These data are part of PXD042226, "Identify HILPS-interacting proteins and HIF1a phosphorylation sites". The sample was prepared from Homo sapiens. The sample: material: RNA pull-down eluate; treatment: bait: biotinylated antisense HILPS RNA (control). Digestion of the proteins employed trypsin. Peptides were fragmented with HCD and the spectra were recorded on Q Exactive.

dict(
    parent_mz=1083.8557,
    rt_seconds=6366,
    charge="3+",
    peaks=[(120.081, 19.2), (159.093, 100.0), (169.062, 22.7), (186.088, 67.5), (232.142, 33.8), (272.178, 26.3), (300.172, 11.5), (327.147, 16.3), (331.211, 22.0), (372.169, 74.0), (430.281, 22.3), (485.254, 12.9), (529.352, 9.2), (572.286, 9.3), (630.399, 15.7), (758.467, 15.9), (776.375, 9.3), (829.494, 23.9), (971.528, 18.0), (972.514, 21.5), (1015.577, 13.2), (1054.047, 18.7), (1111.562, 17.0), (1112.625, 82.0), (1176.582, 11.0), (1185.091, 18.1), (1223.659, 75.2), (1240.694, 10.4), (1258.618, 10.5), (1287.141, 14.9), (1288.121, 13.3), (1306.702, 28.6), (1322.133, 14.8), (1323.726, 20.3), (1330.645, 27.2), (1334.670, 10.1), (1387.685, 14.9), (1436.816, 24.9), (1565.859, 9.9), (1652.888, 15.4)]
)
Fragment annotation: none
Suggested sequence: unassigned
Measured neutral mass: 3248.545 Da